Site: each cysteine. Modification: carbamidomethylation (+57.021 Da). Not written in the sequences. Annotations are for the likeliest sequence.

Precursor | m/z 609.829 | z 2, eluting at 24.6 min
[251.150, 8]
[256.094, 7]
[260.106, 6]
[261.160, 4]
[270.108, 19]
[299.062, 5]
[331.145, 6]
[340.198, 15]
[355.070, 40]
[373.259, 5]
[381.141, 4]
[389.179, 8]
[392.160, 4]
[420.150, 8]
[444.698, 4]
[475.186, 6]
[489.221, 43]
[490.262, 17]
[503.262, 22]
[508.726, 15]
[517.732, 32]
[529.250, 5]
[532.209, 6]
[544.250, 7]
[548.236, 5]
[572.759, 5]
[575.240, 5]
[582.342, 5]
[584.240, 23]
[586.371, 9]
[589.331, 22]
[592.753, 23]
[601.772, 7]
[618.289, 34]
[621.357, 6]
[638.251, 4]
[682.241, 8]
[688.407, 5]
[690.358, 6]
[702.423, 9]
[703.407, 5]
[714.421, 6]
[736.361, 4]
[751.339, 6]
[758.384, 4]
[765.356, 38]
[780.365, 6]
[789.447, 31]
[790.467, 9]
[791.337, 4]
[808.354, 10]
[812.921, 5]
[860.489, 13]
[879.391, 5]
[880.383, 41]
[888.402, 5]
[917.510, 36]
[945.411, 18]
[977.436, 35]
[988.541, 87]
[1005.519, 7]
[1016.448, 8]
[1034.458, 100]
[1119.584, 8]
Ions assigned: {"y4": 490.262, "y5 +V": 589.331, "y6 +L": 702.423, "y7 +S": 789.447, "y8 +A": 860.489, "y9 +G": 917.510, "y10 +A": 988.541, "y11 +M": 1119.584, "int. MAG": 260.106, "int. MAGA": 331.145}
Plausible peptides:
1. VMAGASLVSLDR (confident)
Modifications: none; Formula: C51H91N15O17S; Theoretical neutral mass: 1217.6438 Da; Matched intensity: 24%; Cleavages seen: 8 of 11; Source protein: Vegetative protein (MXAN_2650, Q1D904); Location: 65-76; Neutral mass: 1217.643 Da

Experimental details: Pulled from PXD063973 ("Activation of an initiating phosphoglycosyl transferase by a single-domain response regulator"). The sample was obtained from Myxococcus xanthus DK 1622. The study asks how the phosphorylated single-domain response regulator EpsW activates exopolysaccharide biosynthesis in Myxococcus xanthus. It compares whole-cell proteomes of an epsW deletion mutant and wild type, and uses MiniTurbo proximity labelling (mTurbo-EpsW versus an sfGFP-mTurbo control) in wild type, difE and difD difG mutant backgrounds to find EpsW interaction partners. Experimental condition: strain: DK1622 background; material: cells. The protease here was trypsin. The instrument in this experiment was Orbitrap Exploris 480; ions were fragmented by HCD.